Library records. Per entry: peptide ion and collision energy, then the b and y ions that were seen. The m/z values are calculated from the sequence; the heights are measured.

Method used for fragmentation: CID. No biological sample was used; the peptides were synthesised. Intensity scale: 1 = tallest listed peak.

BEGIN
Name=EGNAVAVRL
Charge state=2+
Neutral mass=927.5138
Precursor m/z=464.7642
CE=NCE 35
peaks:
187.071 | 0.02 = b2
288.203 | 0.37 = y2
301.114 | 0.04 = b3
371.732 | 0.02 = y7^2+
372.151 | 0.13 = b4
387.271 | 0.27 = y3
399.217 | 0.20 = b8^2+
400.243 | 0.10 = y8^2+
458.309 | 1.00 = y4
471.220 | 0.02 = b5
542.257 | 0.03 = b6
557.377 | 0.33 = y5
628.414 | 0.07 = y6
641.325 | 0.04 = b7
742.457 | 0.02 = y7
797.426 | 0.04 = b8
END

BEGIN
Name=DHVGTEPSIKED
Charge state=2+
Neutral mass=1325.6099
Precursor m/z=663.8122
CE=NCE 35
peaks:
253.093 | 0.55 = b2
263.087 | 0.03 = y2
344.679 | 0.03 = y6^2+
352.162 | 0.52 = b3
368.667 | 0.01 = b7^2+
391.182 | 0.41 = y3
409.183 | 0.06 = b4
459.724 | 0.02 = y8^2+
468.725 | 0.03 = b9^2+
504.266 | 0.09 = y4
510.231 | 0.07 = b5
532.772 | 0.05 = b10^2+
537.769 | 0.07 = y10^2+
591.298 | 0.10 = y5
597.293 | 0.45 = b11^2+
606.299 | 0.63 = y11^2+
639.273 | 0.62 = b6
688.351 | 0.90 = y6
736.326 | 0.02 = b7
817.394 | 0.14 = y7
823.358 | 0.07 = b8
918.441 | 0.38 = y8
936.442 | 0.63 = b9
975.463 | 1.00 = y9
1064.537 | 0.24 = b10
1074.531 | 0.63 = y10
END

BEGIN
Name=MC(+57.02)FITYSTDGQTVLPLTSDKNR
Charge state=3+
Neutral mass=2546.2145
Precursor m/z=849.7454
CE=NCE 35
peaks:
292.078 | 0.05 = b2
417.257 | 0.02 = y3
439.147 | 0.15 = b3
465.754 | 0.06 = y8^2+
522.296 | 0.08 = y9^2+
552.231 | 0.06 = b4
571.830 | 0.01 = y10^2+
619.316 | 0.02 = y5
622.354 | 0.06 = y11^2+
653.279 | 0.05 = b5
686.383 | 0.03 = y12^2+
714.894 | 0.18 = y13^2+
720.363 | 0.05 = y6
772.407 | 0.15 = y14^2+
816.342 | 0.11 = b6
822.931 | 0.27 = y15^2+
833.448 | 0.04 = y7
866.447 | 0.49 = y16^2+
903.374 | 0.03 = b7
930.500 | 0.10 = y8
947.979 | 0.61 = y17^2+
998.503 | 1.00 = y18^2+
1004.422 | 0.03 = b8
1043.584 | 0.04 = y9
1055.045 | 0.45 = y19^2+
1119.448 | 0.06 = b9
1128.579 | 0.85 = y20^2+
1130.037 | 0.20 = b20^2+
1142.653 | 0.03 = y10
1208.594 | 0.09 = y21^2+
1243.700 | 0.01 = y11
1428.781 | 0.02 = y13
1617.729 | 0.01 = b14
END

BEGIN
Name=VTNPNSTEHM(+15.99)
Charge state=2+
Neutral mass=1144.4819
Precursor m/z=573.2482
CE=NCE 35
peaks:
201.123 | 0.07 = b2
303.112 | 0.03 = y2
315.166 | 0.08 = b3
367.642 | 0.03 = y6^2+
412.219 | 0.01 = b4
416.169 | 0.11 = y7^2+
432.155 | 0.03 = y3
473.190 | 0.84 = y8^2+
490.725 | 0.08 = b9^2+
523.714 | 0.44 = y9^2+
526.262 | 0.04 = b5
533.202 | 0.07 = y4
613.294 | 0.03 = b6
620.234 | 0.06 = y5
714.342 | 0.04 = b7
734.277 | 0.08 = y6
831.330 | 1.00 = y7
843.384 | 0.04 = b8
945.373 | 0.44 = y8
980.443 | 0.04 = b9
END

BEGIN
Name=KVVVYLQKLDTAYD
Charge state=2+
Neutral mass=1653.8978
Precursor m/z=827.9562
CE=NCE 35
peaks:
297.108 | 0.08 = y2
327.239 | 0.05 = b3
368.145 | 0.02 = y3
413.203 | 0.02 = y7^2+
426.307 | 0.18 = b4
469.193 | 0.02 = y4
477.232 | 0.01 = y8^2+
533.774 | 0.01 = y9^2+
536.350 | 0.04 = b9^2+
584.220 | 0.04 = y5
589.371 | 0.18 = b5
593.863 | 0.06 = b10^2+
615.306 | 0.03 = y10^2+
644.387 | 0.06 = b11^2+
664.840 | 0.04 = y11^2+
679.906 | 0.39 = b12^2+
697.304 | 0.24 = y6
702.455 | 0.23 = b6
714.374 | 0.13 = y12^2+
761.437 | 1.00 = b13^2+
763.909 | 0.35 = y13^2+
830.513 | 0.03 = b7
953.457 | 0.15 = y8
958.608 | 0.09 = b8
1066.542 | 0.17 = y9
1071.693 | 0.15 = b9
1186.719 | 0.17 = b10
1229.605 | 0.23 = y10
1287.767 | 0.04 = b11
1328.673 | 0.09 = y11
1358.804 | 0.07 = b12
1427.742 | 0.07 = y12
1526.810 | 0.03 = y13
END

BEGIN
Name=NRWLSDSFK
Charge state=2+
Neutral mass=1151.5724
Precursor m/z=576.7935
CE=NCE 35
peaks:
271.151 | 0.05 = b2
294.181 | 0.06 = y2
381.213 | 0.63 = y3
430.206 | 0.02 = b7^2+
457.231 | 0.02 = b3
496.240 | 0.04 = y4
519.772 | 0.03 = y8^2+
570.315 | 0.11 = b4
583.272 | 0.05 = y5
657.347 | 0.05 = b5
696.356 | 0.06 = y6
772.374 | 1.00 = b6
859.406 | 0.21 = b7
882.436 | 0.11 = y7
1006.474 | 0.38 = b8
END

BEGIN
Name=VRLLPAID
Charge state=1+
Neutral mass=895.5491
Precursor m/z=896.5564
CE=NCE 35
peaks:
256.177 | 0.01 = b2
369.261 | 0.03 = b3
415.219 | 0.11 = y4
482.345 | 0.16 = b4
528.303 | 0.02 = y5
650.435 | 0.26 = b6
763.519 | 1.00 = b7
797.488 | 0.07 = y7
END

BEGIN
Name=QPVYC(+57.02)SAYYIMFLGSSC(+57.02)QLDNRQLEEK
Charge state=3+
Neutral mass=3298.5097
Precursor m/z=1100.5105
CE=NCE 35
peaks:
405.198 | 0.01 = y3
458.746 | 0.09 = y7^2+
488.250 | 0.07 = b4
518.282 | 0.02 = y4
572.801 | 0.01 = y9^2+
636.831 | 0.02 = y10^2+
646.341 | 0.02 = y5
716.846 | 0.03 = y11^2+
760.362 | 0.05 = y12^2+
802.442 | 0.02 = y6
803.878 | 0.07 = y13^2+
832.389 | 0.24 = y14^2+
888.931 | 0.13 = y15^2+
916.485 | 0.18 = y7
962.465 | 0.18 = y16^2+
969.413 | 0.02 = b8
1027.985 | 0.32 = y17^2+
1031.512 | 0.03 = y8
1084.527 | 0.22 = y18^2+
1144.596 | 0.01 = y9
1166.059 | 0.47 = y19^2+
1245.561 | 0.01 = b10
1247.591 | 0.54 = y20^2+
1272.654 | 0.02 = y10
1283.109 | 0.31 = y21^2+
1326.625 | 1.00 = y22^2+
1327.595 | 0.62 = b22^2+
1376.601 | 0.02 = b11
1391.625 | 0.03 = b23^2+
1406.641 | 0.64 = y23^2+
1432.685 | 0.01 = y11
1488.172 | 0.16 = y24^2+
1512.688 | 0.01 = b25^2+
1519.717 | 0.02 = y12
1537.706 | 0.38 = y25^2+
1577.209 | 0.08 = b26^2+
1606.749 | 0.01 = y13
1636.754 | 0.01 = b13
1663.770 | 0.03 = y14
END

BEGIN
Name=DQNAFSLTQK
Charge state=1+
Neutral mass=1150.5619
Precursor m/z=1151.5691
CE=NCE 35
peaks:
358.136 | 0.04 = b3
376.219 | 0.17 = y3
429.173 | 0.14 = b4
489.303 | 0.17 = y4
576.335 | 0.64 = y5
663.273 | 0.07 = b6
723.404 | 0.38 = y6
776.357 | 0.16 = b7
794.441 | 0.26 = y7
877.405 | 0.22 = b8
908.484 | 0.35 = y8
1005.464 | 0.13 = b9
1036.542 | 1.00 = y9
END